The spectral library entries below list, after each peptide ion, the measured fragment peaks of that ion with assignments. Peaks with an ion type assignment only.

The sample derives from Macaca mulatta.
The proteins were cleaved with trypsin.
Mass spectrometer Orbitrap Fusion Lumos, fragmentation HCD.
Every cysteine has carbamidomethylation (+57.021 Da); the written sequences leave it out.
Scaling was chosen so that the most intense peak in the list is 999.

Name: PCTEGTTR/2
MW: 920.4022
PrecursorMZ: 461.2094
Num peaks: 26
133.043 32 imm. C(cam)
158.092 15 y1-NH3
175.119 74 y1
230.096 330 a2
234.090 14 internal-CT-CO
258.091 313 b2
259.141 21 y2-NH3
262.086 14 internal-CT
276.166 14 y2
323.662 33 y6-H2O²⁺
359.138 36 b3
377.214 22 y3
403.677 23 y7-H2O²⁺
412.682 43 y7²⁺
417.209 14 y4-NH3
434.236 238 y4
452.204 49 precursor-H2O²⁺
470.171 11 b4-H2O
488.181 18 b4
545.268 20 y5-H2O
563.279 217 y5
646.316 37 y6-H2O
664.326 896 y6
806.343 49 y7-H2O
807.336 63 y7-NH3
824.355 999 y7
Estimated confidence: 99%

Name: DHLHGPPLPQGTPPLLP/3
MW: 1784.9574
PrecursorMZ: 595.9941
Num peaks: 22
211.145 631 y2-H2O
229.155 330 y2
308.198 999 internal-PPL
366.179 234 b3
384.188 128 internal-PQGT
421.283 541 y4-H2O
439.293 186 y4
503.235 106 b4
616.815 440 b12-H2O²⁺
625.821 355 b12²⁺
665.340 165 b13-H2O²⁺
674.346 165 b13²⁺
674.845 228 b13²⁺ 13C
714.366 136 b14-NH3²⁺
722.877 208 b14²⁺
770.412 163 b15-H2O²⁺
779.418 404 b15²⁺
835.966 153 b16²⁺
867.450 703 b8
1092.551 116 b10
1232.618 808 b12-H2O
1250.628 853 b12
Estimated confidence: 99%